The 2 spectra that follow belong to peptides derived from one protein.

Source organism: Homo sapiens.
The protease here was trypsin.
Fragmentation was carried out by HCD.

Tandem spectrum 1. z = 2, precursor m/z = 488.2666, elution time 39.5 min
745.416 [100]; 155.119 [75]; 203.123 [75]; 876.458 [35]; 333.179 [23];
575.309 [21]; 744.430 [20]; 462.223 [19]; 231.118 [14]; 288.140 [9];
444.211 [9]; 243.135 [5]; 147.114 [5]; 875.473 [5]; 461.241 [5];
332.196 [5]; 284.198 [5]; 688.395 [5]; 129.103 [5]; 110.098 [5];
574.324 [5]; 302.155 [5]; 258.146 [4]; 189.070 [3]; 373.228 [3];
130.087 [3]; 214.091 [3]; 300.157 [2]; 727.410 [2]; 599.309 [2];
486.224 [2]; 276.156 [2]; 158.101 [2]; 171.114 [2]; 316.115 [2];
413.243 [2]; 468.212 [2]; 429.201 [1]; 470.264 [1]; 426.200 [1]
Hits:
  VMGLIEGQ(deam)K	almost certain
Assigned peaks: y1-H2O = 129.103, y1-NH3 = 130.087, y1 = 147.114, internal-GL = 171.114, internal-MG = 189.070, a2 = 203.123, b2 = 231.118, internal-IE = 243.135, y2-H2O = 258.146, y2 = 276.156, internal-GLI = 284.198, b3 = 288.140, internal-IEG = 300.157, internal-MGL = 302.155, internal-EGQ(deam) = 316.115, y3 = 333.179, internal-GLIE = 413.243, internal-IEGQ(deam) = 429.201, y4-H2O = 444.211, y4 = 462.223, y5 = 575.309, y6 = 688.395, y7-H2O = 727.410, y7 = 745.416, y8 = 876.458

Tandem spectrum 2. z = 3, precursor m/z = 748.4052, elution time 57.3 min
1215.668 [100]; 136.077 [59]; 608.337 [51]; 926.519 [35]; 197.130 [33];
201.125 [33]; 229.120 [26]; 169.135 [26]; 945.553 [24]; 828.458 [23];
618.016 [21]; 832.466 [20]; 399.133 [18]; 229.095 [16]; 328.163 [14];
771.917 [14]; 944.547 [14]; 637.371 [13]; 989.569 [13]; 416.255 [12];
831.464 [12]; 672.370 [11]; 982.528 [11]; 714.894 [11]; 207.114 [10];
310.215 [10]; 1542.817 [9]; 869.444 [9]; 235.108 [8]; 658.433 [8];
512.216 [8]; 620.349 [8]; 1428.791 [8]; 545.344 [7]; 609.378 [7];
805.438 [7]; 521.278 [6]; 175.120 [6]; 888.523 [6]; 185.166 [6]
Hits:
  DLYPVINGGVPETTELLKER	almost certain
Assigned peaks: imm(Y) = 136.077, internal-PV-CO = 169.135, y1 = 175.120, internal-PV = 197.130, a2 = 201.125, internal-NGG = 229.095, b2 = 229.120, internal-PVI = 310.215, internal-NGGV = 328.163, y4 = 545.344, y10++ = 608.337, y17+++ = 618.016, y5 = 658.433, y18+++ = 672.370, y13++ = 714.894, y14++ = 771.917, y15++ = 828.458, y7 = 888.523, y17++ = 926.519, y8 = 989.569, y10 = 1215.668, y13 = 1428.791, y14 = 1542.817

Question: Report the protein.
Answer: Aldehyde dehydrogenase, dimeric NADP-preferring (ALDH3A1, P30838).

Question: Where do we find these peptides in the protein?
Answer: DLYPVINGGVPETTELLKER (161-180), VMGLIEGQK (294-302).

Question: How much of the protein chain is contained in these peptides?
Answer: Sequence coverage: 29/453 residues, 6%.